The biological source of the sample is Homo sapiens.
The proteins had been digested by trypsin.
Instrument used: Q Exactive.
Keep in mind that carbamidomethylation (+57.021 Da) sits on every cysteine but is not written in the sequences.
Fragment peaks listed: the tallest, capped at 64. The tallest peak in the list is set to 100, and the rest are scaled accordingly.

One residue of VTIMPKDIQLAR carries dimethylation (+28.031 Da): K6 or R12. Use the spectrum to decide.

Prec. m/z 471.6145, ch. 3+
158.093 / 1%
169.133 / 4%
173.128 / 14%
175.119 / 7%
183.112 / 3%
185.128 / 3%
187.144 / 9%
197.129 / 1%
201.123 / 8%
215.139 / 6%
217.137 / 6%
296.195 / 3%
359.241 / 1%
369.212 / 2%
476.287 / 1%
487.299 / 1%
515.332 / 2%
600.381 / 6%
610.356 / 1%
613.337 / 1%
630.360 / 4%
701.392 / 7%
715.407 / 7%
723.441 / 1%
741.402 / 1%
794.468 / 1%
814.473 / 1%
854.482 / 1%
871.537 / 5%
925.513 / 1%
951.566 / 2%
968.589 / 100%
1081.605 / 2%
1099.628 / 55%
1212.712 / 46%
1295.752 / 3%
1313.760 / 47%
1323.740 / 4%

What is seen for y1 at 175.119, y5 at 600.381 and y6 at 715.407 fits K6 and does not fit R12. The modification lies on K6, hence VTIMPK[+28.0313]DIQLAR.

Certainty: 90%
Annotation: 158.093 y1-NH3, 173.128 a2, 175.119 y1, 183.112 b2-H2O, 185.128 int. LA, 187.144 int. TI-CO, 197.129 int. TI-H2O, 201.123 b2, 215.139 int. TI, 296.195 b3-H2O, 359.241 y3, 369.212 int. PK[+28.0313]D, 476.287 y8-NH3++, 487.299 y4, 600.381 y5, 610.356 int. PK[+28.0313]DIQ, 715.407 y6, 723.441 int. PK[+28.0313]DIQL, 871.537 y7, 951.566 y8-NH3, 968.589 y8, 1099.628 y9, 1212.712 y10, 1295.752 y11-H2O, 1313.760 y11